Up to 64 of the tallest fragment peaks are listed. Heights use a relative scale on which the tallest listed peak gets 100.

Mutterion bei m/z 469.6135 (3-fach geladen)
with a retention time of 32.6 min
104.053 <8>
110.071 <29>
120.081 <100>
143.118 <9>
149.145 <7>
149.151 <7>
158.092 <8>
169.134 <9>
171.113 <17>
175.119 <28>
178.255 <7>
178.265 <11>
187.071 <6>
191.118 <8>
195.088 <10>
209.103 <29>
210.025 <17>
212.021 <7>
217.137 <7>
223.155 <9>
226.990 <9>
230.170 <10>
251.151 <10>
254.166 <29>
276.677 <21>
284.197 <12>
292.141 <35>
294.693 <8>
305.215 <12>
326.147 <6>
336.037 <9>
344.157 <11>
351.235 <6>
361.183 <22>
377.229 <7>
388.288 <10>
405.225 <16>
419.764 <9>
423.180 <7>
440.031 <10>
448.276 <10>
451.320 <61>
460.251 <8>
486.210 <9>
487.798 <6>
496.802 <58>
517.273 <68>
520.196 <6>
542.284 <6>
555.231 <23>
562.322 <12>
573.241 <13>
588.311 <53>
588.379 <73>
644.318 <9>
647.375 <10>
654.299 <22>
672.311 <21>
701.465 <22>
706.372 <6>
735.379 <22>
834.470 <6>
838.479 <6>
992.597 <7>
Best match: IGIMPGHIHK(tmtpro)
How sure: confident
Modified residues: a TMTpro tag on K10
Calculated mass: 1405.8189 Da
Taxon: Mus musculus
Fragment assignments: 104.053 [immonium M]; 110.071 [immonium H]; 143.118 [a2+]; 171.113 [b2+]; 284.197 [b3+]; 292.141 [internal PGH]; 294.693 [y2++]; 305.215 [cleaved tag]; 351.235 [y3++]; 405.225 [internal PGHI]; 419.764 [y4++]; 423.180 [internal MPGH]; 448.276 [y5++]; 451.320 [y1+]; 496.802 [y6++]; 542.284 [internal PGHIH]; 562.322 [y7++]; 588.379 [y2+]; 647.375 [y9++]; 701.465 [y3+]; 706.372 [b7+]; 992.597 [y6+]

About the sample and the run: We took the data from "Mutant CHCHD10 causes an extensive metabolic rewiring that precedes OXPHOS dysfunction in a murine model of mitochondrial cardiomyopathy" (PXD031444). The sample was prepared from Mus musculus. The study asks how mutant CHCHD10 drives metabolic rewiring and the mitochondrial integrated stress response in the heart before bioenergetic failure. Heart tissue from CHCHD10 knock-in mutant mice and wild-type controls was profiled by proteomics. Conditions of this sample: material: heart. Proteins were proteolysed with trypsin. Recorded with HCD fragmentation (instrument: Orbitrap Fusion Lumos).